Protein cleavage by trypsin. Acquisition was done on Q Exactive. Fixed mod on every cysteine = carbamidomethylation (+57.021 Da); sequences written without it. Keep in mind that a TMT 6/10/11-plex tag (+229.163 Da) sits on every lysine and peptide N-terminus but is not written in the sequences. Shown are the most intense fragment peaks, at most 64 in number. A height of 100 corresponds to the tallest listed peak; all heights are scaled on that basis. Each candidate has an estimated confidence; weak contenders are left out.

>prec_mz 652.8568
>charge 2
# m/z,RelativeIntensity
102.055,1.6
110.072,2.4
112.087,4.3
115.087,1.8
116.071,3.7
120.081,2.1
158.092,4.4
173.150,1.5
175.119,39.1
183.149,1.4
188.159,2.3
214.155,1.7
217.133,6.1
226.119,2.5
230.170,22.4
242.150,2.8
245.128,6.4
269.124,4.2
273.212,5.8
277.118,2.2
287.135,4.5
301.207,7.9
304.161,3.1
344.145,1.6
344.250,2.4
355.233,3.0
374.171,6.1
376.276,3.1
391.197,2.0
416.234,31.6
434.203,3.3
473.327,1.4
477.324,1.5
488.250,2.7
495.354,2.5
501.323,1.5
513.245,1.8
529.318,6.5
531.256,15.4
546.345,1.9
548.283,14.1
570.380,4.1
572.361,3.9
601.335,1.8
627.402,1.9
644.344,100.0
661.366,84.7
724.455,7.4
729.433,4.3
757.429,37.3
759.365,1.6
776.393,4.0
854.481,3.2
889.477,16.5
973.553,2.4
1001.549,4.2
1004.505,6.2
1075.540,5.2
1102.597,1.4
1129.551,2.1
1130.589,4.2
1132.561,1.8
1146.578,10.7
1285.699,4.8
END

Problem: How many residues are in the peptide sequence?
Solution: Residues: 9.

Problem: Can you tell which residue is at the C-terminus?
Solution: Arginine, symbol R.

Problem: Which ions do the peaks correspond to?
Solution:
- 175.119: y1
- 304.161: y2
- 548.283: y4
- 661.366: y5
- 776.393: y6
- 889.477: y7
- 1004.505: y8
- 301.207: b1
- 416.234: b2
- 529.318: b3
- 644.344: b4
- 757.429: b5
- 854.481: b6
- 1001.549: b7
- 1130.589: b8
- 158.092: y1-NH3
- 287.135: y2-NH3
- 434.203: y3-NH3
- 531.256: y4-NH3
- 759.365: y6-NH3
- 273.212: a1
- 501.323: a3
- 729.433: a5
- 973.553: a7
- 1102.597: a8
- 217.133: PF-CO internal
- 245.128: PF internal
- 277.118: FE internal
- 344.145: DID internal
- 374.171: PFE internal
- 102.055: imm(E)
- 112.087: imm(R-NH3)
- 120.081: imm(F)
- 230.170: cleaved tag

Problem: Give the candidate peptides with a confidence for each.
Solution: ADIDLPFER, probability 99%